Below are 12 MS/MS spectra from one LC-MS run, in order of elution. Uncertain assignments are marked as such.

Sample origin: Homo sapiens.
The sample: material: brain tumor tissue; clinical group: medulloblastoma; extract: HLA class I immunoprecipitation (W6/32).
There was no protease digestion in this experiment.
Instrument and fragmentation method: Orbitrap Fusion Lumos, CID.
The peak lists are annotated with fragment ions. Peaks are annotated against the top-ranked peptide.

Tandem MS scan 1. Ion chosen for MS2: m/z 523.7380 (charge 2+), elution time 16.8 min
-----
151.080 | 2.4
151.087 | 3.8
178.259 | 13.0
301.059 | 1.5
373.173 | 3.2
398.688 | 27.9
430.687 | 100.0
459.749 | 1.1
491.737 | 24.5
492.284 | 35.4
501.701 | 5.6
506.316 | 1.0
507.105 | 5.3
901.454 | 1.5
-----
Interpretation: no confident match

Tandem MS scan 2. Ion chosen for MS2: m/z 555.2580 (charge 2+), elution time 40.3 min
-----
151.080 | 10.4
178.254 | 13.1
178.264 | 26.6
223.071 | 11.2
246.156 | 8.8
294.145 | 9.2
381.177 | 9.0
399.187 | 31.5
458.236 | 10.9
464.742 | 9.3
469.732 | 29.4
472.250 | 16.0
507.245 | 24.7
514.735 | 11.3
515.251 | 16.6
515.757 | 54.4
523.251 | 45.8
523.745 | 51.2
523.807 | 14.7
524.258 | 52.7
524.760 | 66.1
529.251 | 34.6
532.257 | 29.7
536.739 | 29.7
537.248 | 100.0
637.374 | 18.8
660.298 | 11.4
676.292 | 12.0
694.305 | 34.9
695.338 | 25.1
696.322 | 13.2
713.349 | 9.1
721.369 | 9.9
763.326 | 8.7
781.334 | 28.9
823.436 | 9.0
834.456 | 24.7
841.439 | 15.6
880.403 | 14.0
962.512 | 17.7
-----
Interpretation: not identified

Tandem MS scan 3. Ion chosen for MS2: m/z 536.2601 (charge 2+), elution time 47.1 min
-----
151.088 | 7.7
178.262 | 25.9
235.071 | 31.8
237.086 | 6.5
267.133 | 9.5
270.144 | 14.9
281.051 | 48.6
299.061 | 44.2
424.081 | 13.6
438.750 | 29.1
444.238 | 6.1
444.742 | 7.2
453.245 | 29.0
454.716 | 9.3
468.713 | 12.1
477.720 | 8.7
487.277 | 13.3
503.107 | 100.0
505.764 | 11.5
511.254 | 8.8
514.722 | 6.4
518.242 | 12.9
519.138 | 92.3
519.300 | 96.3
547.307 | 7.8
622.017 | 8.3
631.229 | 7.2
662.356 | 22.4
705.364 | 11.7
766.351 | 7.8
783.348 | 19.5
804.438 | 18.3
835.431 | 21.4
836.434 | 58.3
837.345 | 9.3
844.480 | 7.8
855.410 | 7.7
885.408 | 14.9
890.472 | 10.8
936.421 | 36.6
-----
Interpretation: unassigned

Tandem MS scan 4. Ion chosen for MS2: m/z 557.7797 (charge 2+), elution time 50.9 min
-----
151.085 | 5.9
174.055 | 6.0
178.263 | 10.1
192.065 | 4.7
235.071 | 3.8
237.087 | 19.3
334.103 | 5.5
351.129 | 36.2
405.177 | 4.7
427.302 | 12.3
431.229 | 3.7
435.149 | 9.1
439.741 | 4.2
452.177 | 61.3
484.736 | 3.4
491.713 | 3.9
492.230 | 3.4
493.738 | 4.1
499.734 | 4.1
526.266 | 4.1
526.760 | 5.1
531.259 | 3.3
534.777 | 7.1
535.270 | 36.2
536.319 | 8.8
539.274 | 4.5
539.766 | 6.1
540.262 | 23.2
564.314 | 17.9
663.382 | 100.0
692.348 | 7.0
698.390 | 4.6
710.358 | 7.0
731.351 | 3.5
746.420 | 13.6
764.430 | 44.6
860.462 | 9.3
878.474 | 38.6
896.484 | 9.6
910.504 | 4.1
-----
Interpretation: unknown

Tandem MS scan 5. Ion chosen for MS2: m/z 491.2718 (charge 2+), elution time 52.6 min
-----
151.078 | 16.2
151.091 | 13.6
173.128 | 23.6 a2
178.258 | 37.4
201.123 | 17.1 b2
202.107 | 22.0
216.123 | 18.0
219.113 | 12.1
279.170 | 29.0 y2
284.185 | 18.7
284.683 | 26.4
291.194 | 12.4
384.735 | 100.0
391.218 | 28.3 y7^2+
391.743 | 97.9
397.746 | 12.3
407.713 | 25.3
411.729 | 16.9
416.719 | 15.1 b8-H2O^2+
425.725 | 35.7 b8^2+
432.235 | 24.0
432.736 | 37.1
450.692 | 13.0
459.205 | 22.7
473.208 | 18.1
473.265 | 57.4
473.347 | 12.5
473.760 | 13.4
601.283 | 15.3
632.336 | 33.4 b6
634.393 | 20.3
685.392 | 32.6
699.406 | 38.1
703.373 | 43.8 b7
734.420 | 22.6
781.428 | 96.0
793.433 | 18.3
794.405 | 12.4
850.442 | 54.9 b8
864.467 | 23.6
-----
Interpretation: SLSRSTAFL (confidence 0.75)

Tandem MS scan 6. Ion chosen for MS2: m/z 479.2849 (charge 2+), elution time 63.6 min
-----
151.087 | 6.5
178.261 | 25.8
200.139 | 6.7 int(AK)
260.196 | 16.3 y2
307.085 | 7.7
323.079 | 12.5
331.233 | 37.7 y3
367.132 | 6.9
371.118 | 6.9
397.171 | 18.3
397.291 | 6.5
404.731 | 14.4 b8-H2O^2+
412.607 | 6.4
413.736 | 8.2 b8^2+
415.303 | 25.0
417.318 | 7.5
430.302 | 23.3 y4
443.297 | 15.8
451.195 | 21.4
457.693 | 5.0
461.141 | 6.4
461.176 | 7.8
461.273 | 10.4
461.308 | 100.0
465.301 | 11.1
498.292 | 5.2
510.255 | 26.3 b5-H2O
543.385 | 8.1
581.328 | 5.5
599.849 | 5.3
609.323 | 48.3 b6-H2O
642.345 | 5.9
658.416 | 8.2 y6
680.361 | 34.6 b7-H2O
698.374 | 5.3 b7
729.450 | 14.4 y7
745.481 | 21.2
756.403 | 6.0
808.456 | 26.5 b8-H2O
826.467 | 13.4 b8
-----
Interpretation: IDALDVAKL (confidence 0.95)
Monoisotopic mass: 956.5542 Da; Precursor mass error: +1.0 ppm; Backbone bonds with an ion: 6 of 8; Order not shown by the fragments: I1-D2, L4-D5

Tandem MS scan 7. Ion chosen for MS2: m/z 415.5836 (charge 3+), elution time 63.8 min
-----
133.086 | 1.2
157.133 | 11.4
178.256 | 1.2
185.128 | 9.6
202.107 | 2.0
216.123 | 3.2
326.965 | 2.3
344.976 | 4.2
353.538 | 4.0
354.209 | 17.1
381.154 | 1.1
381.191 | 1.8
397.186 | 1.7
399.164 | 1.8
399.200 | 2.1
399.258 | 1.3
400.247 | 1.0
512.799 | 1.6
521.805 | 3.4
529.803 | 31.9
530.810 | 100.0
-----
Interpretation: no confident match

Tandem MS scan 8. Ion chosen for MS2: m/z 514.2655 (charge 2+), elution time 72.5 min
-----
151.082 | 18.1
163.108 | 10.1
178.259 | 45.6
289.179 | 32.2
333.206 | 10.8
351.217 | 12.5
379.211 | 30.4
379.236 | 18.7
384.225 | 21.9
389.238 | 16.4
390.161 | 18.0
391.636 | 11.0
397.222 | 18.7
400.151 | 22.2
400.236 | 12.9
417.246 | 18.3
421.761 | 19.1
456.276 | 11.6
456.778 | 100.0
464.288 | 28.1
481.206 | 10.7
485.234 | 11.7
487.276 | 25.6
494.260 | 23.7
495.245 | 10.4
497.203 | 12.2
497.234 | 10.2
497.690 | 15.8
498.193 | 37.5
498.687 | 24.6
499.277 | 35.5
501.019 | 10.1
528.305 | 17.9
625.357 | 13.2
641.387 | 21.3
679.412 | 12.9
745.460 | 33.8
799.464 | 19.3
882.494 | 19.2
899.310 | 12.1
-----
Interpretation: no reliable match

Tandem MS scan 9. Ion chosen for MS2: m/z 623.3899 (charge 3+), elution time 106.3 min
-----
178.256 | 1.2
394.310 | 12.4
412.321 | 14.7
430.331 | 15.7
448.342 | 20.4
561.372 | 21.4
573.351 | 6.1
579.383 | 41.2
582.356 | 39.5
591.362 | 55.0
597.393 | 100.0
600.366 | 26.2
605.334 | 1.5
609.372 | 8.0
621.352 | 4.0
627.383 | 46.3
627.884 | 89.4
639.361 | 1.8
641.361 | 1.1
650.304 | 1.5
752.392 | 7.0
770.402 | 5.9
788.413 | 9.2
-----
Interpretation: no confident match

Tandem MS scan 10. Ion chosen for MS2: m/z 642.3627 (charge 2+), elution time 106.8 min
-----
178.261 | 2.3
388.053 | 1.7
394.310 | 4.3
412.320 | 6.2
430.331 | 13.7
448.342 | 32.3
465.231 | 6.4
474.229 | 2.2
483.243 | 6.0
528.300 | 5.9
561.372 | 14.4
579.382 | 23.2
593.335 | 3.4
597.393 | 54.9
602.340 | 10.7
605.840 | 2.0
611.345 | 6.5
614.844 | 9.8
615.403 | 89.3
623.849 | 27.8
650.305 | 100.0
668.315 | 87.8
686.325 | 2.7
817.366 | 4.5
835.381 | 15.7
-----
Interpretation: unknown

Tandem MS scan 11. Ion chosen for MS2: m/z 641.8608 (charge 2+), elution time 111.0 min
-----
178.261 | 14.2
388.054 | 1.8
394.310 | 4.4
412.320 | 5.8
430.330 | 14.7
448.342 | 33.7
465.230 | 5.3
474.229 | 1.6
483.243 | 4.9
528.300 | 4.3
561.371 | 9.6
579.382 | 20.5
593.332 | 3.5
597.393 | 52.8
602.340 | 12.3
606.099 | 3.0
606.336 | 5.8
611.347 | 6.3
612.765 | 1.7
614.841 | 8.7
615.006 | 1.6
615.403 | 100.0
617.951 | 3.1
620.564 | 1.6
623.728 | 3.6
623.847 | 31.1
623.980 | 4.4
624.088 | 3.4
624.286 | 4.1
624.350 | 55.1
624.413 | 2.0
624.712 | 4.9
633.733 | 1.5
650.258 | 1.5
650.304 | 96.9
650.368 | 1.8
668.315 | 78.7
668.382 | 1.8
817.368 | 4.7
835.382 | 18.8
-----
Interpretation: unidentified

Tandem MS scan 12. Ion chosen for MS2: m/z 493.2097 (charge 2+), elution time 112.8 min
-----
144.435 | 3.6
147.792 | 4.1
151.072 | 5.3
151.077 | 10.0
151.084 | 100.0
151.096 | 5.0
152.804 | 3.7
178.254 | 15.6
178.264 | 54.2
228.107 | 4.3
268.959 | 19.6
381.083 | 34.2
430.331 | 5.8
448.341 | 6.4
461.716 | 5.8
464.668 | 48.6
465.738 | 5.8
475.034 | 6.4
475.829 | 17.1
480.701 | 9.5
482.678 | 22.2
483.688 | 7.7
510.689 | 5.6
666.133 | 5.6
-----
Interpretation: no peptide assigned